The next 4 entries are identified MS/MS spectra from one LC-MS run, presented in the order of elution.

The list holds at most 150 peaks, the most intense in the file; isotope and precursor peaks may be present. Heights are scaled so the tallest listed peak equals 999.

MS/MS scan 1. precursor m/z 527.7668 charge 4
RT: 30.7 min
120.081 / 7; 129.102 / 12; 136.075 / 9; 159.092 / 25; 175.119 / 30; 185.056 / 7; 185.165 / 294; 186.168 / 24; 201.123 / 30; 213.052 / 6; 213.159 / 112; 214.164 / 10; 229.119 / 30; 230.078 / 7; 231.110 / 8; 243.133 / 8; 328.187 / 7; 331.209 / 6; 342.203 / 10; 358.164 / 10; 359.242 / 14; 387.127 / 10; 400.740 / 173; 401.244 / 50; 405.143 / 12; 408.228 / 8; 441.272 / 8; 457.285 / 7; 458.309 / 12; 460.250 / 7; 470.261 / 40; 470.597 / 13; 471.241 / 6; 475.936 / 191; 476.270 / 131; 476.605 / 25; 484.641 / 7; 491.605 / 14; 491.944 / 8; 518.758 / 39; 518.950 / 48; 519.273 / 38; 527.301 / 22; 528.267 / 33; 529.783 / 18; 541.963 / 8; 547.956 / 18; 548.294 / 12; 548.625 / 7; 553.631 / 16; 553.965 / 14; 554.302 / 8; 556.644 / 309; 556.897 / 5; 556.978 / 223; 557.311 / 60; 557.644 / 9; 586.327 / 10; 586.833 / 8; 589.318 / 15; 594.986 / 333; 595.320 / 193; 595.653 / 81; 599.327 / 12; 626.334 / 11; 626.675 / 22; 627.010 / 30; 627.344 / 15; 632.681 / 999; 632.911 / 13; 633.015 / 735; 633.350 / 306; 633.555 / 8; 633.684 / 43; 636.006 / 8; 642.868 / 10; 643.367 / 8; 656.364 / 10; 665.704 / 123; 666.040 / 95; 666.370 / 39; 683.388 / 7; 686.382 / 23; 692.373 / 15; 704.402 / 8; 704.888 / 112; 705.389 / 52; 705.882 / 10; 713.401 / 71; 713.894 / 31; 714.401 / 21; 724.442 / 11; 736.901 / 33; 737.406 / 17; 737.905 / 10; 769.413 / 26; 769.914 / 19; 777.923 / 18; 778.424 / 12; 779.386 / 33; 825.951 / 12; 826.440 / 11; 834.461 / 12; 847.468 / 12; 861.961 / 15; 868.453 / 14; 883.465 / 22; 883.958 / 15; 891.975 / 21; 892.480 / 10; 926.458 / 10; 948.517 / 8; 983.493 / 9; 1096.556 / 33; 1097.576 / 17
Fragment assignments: {"136.075": "imm(Y)", "159.092": "imm(W)", "175.119": "y1", "213.052": "b2-NH3", "230.078": "b2", "408.228": "y7 2+", "491.605": "y13 3+", "491.944": "y13 3+ isotope", "529.783": "y9 2+", "553.631": "y14 3+", "553.965": "y14 3+ isotope", "554.302": "y14 3+ 2nd isotope", "586.327": "y10 2+", "586.833": "y10 2+ isotope", "642.868": "y11 2+", "643.367": "y11 2+ isotope", "686.382": "y12 2+", "736.901": "y13 2+", "737.406": "y13 2+ isotope", "737.905": "y13 2+ 2nd isotope"}
Peptide: DNGYWTSLLKDSQAKPER
Conf.: 90%
Next best: none
Calculated monoisotopic mass: 2107.0334 Da; Protein: Peptidase M16 domain protein (Amuc_0576, B2UPD6); Residues whose order the peaks leave open: D1-N2, G3-Y4, K10-D11, S12-E17

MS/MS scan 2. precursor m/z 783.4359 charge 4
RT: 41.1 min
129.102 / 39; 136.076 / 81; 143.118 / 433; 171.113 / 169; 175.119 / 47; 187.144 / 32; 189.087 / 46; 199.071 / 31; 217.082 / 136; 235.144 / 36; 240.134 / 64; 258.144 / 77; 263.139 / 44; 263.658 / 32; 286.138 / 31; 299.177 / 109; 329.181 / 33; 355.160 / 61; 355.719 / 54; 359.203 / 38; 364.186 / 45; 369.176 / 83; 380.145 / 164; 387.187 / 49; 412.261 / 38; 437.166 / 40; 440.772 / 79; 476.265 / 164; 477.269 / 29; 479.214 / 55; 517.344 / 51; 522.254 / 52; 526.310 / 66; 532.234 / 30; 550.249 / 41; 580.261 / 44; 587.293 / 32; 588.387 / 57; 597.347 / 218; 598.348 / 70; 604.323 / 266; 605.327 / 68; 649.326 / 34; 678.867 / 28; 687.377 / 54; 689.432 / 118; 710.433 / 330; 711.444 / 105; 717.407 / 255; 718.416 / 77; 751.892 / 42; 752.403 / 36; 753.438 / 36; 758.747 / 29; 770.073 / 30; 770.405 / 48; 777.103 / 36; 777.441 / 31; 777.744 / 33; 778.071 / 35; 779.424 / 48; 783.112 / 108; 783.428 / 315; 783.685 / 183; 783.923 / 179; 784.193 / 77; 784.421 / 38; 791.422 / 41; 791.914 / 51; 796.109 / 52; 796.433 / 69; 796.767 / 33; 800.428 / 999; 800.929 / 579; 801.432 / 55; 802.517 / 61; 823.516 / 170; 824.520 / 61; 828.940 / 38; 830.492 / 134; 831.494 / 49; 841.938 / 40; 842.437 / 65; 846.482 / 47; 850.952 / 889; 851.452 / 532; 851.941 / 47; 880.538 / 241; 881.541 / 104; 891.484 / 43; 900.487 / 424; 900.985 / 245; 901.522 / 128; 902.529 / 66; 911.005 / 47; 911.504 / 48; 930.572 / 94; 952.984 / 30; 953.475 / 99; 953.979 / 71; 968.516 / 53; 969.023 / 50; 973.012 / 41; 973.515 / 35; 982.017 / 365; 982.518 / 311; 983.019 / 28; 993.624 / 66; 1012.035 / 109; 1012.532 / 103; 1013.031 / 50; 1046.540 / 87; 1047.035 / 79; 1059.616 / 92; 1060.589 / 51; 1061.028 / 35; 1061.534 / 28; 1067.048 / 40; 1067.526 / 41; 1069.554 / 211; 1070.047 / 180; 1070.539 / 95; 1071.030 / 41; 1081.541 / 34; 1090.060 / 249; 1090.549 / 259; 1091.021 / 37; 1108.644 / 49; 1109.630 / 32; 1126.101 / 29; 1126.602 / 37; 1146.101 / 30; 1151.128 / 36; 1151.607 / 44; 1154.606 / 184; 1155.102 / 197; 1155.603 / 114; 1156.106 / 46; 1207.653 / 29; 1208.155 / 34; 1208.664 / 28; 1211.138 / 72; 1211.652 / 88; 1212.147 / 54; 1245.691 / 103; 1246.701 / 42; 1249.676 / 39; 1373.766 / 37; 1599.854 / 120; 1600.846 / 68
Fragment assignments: {"175.119": "y1", "263.658": "b4 2+", "286.138": "internal-GLD", "299.177": "b5 2+", "355.719": "b6 2+", "359.203": "y6 2+", "412.261": "b7 2+", "440.772": "b8 2+", "476.265": "y4", "477.269": "y4 isotope", "526.310": "b4", "587.293": "y5-NH3", "597.347": "b5", "598.348": "b5 isotope", "604.323": "y5", "605.327": "y5 isotope", "710.433": "b6", "717.407": "y6", "718.416": "y6 isotope", "753.438": "y13 2+", "770.073": "y21 3+", "770.405": "y21 3+ isotope", "783.428": "prec 4+", "783.685": "prec 4+ isotope", "823.516": "b7", "824.520": "b7 isotope", "830.492": "y7", "831.494": "y7 isotope", "846.482": "y15 2+", "880.538": "b8", "881.541": "b8 isotope", "901.522": "y8", "902.529": "y8 isotope", "911.005": "y16 2+", "911.504": "y16 2+ isotope", "968.516": "y17 2+", "969.023": "y17 2+ isotope", "993.624": "b9", "1012.035": "y18 2+", "1012.532": "y18 2+ isotope", "1013.031": "y18 2+ 2nd isotope", "1061.028": "y19-NH3 2+", "1061.534": "y19-NH3 2+ isotope", "1069.554": "y19 2+", "1070.047": "y19 2+ isotope", "1070.539": "y19 2+ 2nd isotope", "1108.644": "b10", "1126.101": "y20 2+", "1126.602": "y20 2+ isotope", "1146.101": "y21-NH3 2+", "1151.128": "b21 2+", "1154.606": "y21 2+", "1155.102": "y21 2+ isotope", "1155.603": "y21 2+ 2nd isotope", "1156.106": "y21 2+ 3rd isotope", "1207.653": "b22 2+", "1208.155": "b22 2+ isotope", "1208.664": "b22 2+ 2nd isotope", "1211.138": "y22 2+", "1249.676": "y11"}
Peptide: RIQQALLGLDSDESVKKNSFAILQGLMR
Conf.: 99%
Next best: none
Calculated monoisotopic mass: 3129.6969 Da; Protein: Non-specific serine/threonine protein kinase (Amuc_1769, B2UMN1); Residues whose order the peaks leave open: R1-Q4, S14-V15, N18-F20, G25-M27
Likely interfering peptide: GISEYVTPEQWEQLTATLRK (3+, m/z 783.74): b2 171.113, b3 258.144, b4 387.187, y4 517.344, b5 550.249, y5 588.387, y6 689.432, y7 802.517, y8 930.572, y9 1059.616, y10 1245.691, y13 1599.854

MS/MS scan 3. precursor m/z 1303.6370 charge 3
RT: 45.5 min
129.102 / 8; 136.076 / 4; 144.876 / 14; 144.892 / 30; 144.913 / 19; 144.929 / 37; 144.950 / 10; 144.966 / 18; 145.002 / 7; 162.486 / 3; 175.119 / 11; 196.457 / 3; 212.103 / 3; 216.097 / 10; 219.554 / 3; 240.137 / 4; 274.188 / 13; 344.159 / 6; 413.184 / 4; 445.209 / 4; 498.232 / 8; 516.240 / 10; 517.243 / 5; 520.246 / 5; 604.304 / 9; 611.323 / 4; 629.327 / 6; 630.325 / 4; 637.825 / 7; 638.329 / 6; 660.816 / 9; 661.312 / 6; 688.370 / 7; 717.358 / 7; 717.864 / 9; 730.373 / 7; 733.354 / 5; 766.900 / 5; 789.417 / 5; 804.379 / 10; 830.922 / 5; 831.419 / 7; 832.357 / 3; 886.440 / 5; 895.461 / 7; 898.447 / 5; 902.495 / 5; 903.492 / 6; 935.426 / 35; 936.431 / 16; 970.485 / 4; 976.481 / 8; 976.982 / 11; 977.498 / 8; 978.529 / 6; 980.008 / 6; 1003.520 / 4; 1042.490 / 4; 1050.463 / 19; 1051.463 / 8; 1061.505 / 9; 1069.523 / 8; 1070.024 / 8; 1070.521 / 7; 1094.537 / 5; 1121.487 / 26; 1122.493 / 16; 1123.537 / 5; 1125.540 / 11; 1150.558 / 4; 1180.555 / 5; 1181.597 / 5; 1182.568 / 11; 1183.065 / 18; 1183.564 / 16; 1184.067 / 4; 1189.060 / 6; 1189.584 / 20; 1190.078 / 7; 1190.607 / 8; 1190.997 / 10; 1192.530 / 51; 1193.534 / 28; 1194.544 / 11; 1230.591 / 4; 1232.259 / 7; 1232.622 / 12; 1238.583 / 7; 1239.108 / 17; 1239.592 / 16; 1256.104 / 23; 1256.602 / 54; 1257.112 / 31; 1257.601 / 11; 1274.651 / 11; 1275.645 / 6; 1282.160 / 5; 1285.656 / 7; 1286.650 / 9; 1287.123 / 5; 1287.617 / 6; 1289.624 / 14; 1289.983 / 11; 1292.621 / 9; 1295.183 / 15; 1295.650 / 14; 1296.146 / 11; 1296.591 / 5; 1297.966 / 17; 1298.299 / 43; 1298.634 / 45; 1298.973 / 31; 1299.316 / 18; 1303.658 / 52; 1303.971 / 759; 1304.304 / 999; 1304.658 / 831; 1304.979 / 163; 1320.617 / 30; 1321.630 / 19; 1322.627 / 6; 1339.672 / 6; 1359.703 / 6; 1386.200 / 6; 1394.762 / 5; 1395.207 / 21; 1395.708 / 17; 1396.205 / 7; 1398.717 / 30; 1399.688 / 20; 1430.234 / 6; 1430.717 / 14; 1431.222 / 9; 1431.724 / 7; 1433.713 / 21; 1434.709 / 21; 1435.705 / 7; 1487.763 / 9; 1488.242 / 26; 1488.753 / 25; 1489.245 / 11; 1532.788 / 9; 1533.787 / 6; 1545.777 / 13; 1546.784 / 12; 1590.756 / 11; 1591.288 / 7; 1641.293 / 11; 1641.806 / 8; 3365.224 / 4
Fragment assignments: {"136.076": "imm(Y)", "175.119": "y1", "216.097": "b2", "274.188": "y2", "344.159": "b3", "413.184": "internal-PEW", "445.209": "b4", "498.232": "b5-H2O", "516.240": "b5", "517.243": "b5 isotope", "604.304": "y5", "611.323": "b6-H2O", "629.327": "b6", "630.325": "b6 isotope", "660.816": "y12 2+", "661.312": "y12 2+ isotope", "717.358": "y13 2+", "717.864": "y13 2+ isotope", "730.373": "b7", "733.354": "y6", "766.900": "y14 2+", "804.379": "y7", "830.922": "y15 2+", "831.419": "y15 2+ isotope", "886.440": "b16 2+", "935.426": "y8", "936.431": "y8 isotope", "970.485": "b17-H2O 2+", "976.481": "y17 2+", "976.982": "y17 2+ isotope", "1050.463": "y9", "1051.463": "y9 isotope", "1069.523": "y18 2+", "1070.024": "y18 2+ isotope", "1070.521": "y18 2+ 2nd isotope", "1121.487": "y10", "1122.493": "y10 isotope", "1125.540": "y19-NH3 2+", "1180.555": "b20-NH3 2+", "1182.568": "y20 2+", "1183.065": "y20 2+ isotope", "1183.564": "y20 2+ 2nd isotope", "1184.067": "y20 2+ 3rd isotope", "1189.060": "b20 2+", "1192.530": "y11", "1193.534": "y11 isotope", "1194.544": "y11 2nd isotope", "1238.583": "b21 2+", "1256.104": "y21 2+", "1256.602": "y21 2+ isotope", "1257.112": "y21 2+ 2nd isotope", "1286.650": "b22-NH3 2+", "1297.966": "prec-NH3 3+", "1298.299": "prec-NH3 3+ isotope", "1298.634": "prec-NH3 3+ 2nd isotope", "1298.973": "prec-NH3 3+ 3rd isotope", "1320.617": "y12", "1321.630": "y12 isotope", "1322.627": "y12 2nd isotope", "1386.200": "b24-NH3 2+", "1398.717": "b13", "1430.234": "b25 2+", "1433.713": "y13", "1434.709": "y13 isotope", "1435.705": "y13 2nd isotope", "1487.763": "b26 2+", "1532.788": "y14", "1533.787": "y14 isotope", "1545.777": "b14", "1546.784": "b14 isotope"}
Peptide: SQQTAITPTRAQDFPEWYQQVIKAADMAENSEVR
Conf.: 99%
Next best: none
Calculated monoisotopic mass: 3907.8799 Da; Protein: Proline--tRNA ligase (proS, B2UL92); Residues whose order the peaks leave open: S1-Q2, P8-D13, P15-E16, Y18-Q19, N30-E32

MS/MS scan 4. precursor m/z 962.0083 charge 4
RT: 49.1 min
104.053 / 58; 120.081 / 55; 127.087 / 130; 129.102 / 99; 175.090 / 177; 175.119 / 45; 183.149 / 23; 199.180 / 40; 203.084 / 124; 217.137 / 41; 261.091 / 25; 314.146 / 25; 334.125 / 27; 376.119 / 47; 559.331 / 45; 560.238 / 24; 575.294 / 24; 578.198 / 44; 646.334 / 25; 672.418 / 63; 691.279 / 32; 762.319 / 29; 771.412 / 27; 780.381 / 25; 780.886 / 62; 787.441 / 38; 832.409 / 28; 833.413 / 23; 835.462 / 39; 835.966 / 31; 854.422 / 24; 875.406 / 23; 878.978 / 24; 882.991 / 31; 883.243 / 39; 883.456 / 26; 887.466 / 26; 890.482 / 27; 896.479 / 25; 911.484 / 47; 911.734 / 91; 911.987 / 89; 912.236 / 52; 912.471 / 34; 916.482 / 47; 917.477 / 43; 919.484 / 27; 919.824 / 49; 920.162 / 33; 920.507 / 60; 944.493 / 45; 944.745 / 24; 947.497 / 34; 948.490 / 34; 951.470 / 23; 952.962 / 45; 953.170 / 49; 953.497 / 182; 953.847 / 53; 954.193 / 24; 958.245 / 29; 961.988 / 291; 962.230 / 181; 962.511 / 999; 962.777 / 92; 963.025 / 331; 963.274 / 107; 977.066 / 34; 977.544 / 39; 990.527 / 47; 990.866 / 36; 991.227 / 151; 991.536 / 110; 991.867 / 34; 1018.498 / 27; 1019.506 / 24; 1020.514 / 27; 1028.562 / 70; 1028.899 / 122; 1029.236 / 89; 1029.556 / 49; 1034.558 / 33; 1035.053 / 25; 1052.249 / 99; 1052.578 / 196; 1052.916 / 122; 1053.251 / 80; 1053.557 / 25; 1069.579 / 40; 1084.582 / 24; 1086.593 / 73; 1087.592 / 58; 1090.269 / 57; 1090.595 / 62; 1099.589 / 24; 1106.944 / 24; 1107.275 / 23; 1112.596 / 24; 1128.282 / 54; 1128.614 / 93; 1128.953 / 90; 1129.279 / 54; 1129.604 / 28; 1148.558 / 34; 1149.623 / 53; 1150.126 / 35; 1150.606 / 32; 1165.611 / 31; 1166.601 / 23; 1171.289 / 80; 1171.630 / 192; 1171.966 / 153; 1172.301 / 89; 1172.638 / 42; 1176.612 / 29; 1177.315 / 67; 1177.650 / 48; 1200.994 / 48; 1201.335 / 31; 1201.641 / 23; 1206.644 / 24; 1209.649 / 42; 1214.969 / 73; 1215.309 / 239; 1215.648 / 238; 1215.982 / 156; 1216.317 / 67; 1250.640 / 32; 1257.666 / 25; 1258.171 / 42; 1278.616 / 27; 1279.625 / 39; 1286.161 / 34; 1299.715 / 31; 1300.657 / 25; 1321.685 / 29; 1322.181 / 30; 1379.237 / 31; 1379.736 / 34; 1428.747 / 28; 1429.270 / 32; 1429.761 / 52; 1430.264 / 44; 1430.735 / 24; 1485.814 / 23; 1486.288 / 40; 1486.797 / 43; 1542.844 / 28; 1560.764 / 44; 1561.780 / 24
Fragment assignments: {"104.053": "imm(M)", "175.090": "a2", "175.119": "y1", "203.084": "b2", "334.125": "b3", "376.119": "internal-MED", "559.331": "y5", "578.198": "b5", "672.418": "y6", "691.279": "b6", "762.319": "b7", "771.412": "y14 2+", "787.441": "y7", "835.462": "y15 2+", "835.966": "y15 2+ isotope", "875.406": "b8", "882.991": "y16-H2O 2+", "887.466": "b25 3+", "911.484": "y34 4+", "911.734": "y34 4+ isotope", "911.987": "y17-NH3 2+", "916.482": "y8", "919.484": "y26 3+", "919.824": "y26 3+ isotope", "920.162": "y26 3+ 2nd isotope", "953.170": "y27 3+", "977.066": "y18 2+", "1028.562": "y29 3+", "1028.899": "y29 3+ isotope", "1029.236": "y29 3+ 2nd isotope", "1034.558": "y19 2+", "1035.053": "y19 2+ isotope", "1052.249": "y30 3+", "1052.578": "y30 3+ isotope", "1052.916": "y30 3+ 2nd isotope", "1053.251": "y30 3+ 3rd isotope", "1069.579": "y10-NH3", "1086.593": "y10", "1087.592": "y10 isotope", "1128.282": "y32 3+", "1128.614": "y32 3+ isotope", "1128.953": "y32 3+ 2nd isotope", "1129.279": "y32 3+ 3rd isotope", "1149.623": "y21 2+", "1150.126": "y21 2+ isotope", "1171.289": "y33 3+", "1171.630": "y33 3+ isotope", "1171.966": "y33 3+ 2nd isotope", "1172.301": "y33 3+ 3rd isotope", "1214.969": "y34 3+", "1215.309": "y34 3+ isotope", "1215.648": "y34 3+ 2nd isotope", "1215.982": "y34 3+ 3rd isotope", "1257.666": "y23 2+", "1258.171": "y23 2+ isotope", "1299.715": "y12", "1321.685": "b25-H2O 2+", "1322.181": "b25-H2O 2+ isotope", "1428.747": "y13", "1429.270": "y27 2+", "1429.761": "y27 2+ isotope", "1430.264": "y27 2+ 2nd isotope", "1485.814": "y28 2+"}
Peptide: AMMEDIAILTGGKCITEDLGIKLENVGIEDLGQAKR
Conf.: 90%
Next best: none
Calculated monoisotopic mass: 3843.9784 Da; Protein: Chaperonin GroEL (groEL, B2UKV8); Residues whose order the peaks leave open: A1-M2, G11-K13, C14-I15, T16-E17, L19-I21, G27-I28, G32-K35

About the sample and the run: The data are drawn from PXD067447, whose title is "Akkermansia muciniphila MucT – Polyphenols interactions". Species: Akkermansia muciniphila ATCC BAA-835. Sample details: strain: MucT (ATCC BAA-835); material: cells; medium: basal medium; treatment: vehicle control; time: 12 h. Enzyme used for proteolysis: trypsin. The instrument was Orbitrap Exploris 480, and the fragmentation method was HCD.